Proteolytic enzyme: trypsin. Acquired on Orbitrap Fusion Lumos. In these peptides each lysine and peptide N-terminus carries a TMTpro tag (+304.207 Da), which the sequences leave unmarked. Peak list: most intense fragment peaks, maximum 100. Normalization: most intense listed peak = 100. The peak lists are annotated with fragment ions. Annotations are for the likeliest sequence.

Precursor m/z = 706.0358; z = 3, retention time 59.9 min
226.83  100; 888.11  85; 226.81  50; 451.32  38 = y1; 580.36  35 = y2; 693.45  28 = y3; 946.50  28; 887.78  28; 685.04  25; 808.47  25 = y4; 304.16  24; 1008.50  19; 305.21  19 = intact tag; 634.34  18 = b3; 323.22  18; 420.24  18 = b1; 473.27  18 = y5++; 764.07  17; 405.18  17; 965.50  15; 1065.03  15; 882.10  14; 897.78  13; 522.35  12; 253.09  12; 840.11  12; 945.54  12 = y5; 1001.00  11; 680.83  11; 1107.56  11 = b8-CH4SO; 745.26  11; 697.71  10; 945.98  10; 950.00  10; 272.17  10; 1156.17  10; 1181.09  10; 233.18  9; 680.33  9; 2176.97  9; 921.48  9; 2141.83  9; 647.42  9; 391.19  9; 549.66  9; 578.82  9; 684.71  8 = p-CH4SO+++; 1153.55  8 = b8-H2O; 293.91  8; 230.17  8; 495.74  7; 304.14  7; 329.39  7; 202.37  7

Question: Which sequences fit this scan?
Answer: DVDM(+15.99)FSGVHDIEK
ID confidence: 0.99

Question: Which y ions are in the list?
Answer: y1, y2, y3, y4 and y5.